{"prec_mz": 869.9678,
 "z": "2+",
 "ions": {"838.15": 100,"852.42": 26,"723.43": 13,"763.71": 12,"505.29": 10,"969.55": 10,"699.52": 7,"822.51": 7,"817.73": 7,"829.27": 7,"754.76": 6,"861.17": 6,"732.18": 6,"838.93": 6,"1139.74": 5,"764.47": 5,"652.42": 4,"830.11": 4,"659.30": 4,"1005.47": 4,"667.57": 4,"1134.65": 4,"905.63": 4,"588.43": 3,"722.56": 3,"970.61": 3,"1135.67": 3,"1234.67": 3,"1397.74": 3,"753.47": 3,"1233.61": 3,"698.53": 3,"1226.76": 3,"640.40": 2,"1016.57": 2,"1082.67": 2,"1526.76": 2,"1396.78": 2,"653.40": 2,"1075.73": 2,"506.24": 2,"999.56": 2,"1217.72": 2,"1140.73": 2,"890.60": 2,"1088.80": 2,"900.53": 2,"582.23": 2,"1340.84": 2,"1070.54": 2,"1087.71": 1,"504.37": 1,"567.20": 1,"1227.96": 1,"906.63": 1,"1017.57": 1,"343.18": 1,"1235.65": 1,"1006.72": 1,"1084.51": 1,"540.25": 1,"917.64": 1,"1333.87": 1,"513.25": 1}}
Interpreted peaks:
505.29: y4
506.24: y4 M+1
640.40: b7-17
652.42: y5
653.40: y5 M+1
699.52: y13(2+)
723.43: y6
753.47: b8-17
763.71: y14(2+)
822.51: y7
861.17: p-18(2+)
969.55: y8
970.61: y8 M+1
1016.57: b10
1017.57: b10 M+1
1082.67: y9
1139.74: y10
1140.73: y10 M+1
1226.76: y11
1234.67: b12
1235.65: b12 M+1
1397.74: y13
Candidates: {"VIEGNSGLFVAM(ox)PSK(+8)R(+10)": 0.99}
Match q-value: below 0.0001
Measured neutral mass: 1737.921 Da
Order taken from the database: V1-I2, G4-N5, P13-R16

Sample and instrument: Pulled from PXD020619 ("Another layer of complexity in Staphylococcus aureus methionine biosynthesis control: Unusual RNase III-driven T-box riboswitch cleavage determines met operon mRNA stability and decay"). The sample was obtained from Staphylococcus aureus subsp. aureus str. Newman. Sample details: strain: Newman; material: cells; medium: chemically defined medium without methionine; treatment: methionine addition after methionine deprivation; dose: 10 mM methionine. The digestion used trypsin. Fragment m/z values are accurate only to about 0.5.